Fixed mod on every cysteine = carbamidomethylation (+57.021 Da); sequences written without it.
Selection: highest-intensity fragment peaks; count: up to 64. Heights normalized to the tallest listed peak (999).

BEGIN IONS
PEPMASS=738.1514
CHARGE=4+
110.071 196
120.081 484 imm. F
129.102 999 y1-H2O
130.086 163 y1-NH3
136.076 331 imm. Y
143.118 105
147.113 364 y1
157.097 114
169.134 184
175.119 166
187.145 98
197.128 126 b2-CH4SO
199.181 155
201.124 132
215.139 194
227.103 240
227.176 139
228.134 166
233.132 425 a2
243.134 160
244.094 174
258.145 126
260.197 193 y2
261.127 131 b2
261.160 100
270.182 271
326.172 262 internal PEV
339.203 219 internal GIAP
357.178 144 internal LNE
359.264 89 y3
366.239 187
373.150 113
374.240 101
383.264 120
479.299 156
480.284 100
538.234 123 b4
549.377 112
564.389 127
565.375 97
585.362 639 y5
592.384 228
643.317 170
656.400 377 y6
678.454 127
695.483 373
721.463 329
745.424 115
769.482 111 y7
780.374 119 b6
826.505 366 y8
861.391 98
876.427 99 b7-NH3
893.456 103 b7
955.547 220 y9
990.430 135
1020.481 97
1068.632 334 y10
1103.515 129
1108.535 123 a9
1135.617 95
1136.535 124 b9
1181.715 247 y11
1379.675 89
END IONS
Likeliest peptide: M(+15.99)LNYKNLNELENFKILEGIAPEVLK with an M+1 precursor [highly likely, 90%]
Molecular formula: C134H218N32O40S; Monoisotopic mass: 2947.5729 Da; Measured neutral mass: 2948.576 Da (M+1 peak)

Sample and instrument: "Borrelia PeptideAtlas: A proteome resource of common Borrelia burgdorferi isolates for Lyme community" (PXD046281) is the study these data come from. The sample originates from Borreliella burgdorferi. Experimental condition: run type: fraction series; strain: B31-5A4; extract: total proteome, high pH reversed-phase fractionation; fraction: fraction 11.